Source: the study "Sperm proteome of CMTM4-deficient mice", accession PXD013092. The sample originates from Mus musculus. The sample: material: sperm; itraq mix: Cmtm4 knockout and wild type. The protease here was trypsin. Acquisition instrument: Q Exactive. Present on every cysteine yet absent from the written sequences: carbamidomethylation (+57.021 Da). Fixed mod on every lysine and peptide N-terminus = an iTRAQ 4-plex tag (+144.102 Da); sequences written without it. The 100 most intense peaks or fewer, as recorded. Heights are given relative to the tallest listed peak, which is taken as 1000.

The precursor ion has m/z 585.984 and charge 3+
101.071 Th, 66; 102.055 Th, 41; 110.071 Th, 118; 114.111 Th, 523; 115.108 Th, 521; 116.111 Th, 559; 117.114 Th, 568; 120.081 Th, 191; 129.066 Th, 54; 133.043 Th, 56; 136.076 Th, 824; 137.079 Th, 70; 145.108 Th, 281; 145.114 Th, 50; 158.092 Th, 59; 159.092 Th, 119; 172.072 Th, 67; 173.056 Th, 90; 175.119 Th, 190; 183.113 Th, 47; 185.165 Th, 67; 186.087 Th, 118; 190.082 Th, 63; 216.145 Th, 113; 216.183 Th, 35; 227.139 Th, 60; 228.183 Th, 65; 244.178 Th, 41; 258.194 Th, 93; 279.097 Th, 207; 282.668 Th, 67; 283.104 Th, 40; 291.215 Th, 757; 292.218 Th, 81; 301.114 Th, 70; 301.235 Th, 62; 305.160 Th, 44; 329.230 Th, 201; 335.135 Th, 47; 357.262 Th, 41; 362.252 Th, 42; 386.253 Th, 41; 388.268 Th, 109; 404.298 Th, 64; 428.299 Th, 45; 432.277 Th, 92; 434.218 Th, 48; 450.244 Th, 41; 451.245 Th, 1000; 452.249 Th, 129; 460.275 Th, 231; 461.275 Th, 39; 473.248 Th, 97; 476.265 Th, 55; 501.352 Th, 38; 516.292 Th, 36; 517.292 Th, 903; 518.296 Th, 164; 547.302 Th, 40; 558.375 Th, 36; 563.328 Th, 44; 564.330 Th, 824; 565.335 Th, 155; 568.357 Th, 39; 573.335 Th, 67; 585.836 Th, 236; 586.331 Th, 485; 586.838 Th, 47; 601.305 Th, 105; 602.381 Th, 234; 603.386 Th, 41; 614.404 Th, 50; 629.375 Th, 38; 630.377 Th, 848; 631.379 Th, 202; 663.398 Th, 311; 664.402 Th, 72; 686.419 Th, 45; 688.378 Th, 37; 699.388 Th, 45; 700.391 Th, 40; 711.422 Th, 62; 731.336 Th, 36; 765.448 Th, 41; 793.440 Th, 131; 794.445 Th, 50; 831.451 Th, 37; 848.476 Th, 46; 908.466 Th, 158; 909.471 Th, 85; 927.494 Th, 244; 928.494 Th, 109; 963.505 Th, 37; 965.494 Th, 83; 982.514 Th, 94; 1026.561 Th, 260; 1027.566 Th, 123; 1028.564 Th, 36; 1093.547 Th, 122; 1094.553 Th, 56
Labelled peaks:
291.215: y1 +K
451.245: y2 +C
564.330: y3 +L
282.668: y3(2+)
663.398: y4 +V
848.476: y6 +GQ
963.505: y7 +N[+0.9840]
216.145: b1 +A
329.230: b2 +L
460.275: b3 +M
517.292: b4 +G
630.377: b5 +L
793.440: b6 +Y
908.466: b7 +N[+0.9840]
965.494: b8 +G
1093.547: b9 +Q
434.218: y2-17
547.302: y3-17
831.451: y6-17
301.235: a2
432.277: a3
602.381: a5
765.448: a6
158.092: internal-GQ-28
173.056: internal-N[+0.9840]G
186.087: internal-GQ
279.097: internal-YN[+0.9840]
301.114: internal-N[+0.9840]GQ
101.071: immonium Q
133.043: immonium C(cam)
136.076: immonium Y
145.108: cleaved tag
114.111: reporter
115.108: reporter
116.111: reporter
117.114: reporter
137.079: immonium Y+i
292.218: y1+i
452.249: y2+i
461.275: b3+i
518.296: b4+i
565.335: y3+i
603.386: a5+i
631.379: b5+i
664.402: y4+i
794.445: b6+i
909.471: b7+i
1094.553: b9+i
Top hit: ALMGLYN[+0.9840]GQVLCK
Confidence in the match: 0.99
Intensity explained: 73%
Precursor neutral mass: 1754.930 Da
Residues the ladder does not order: none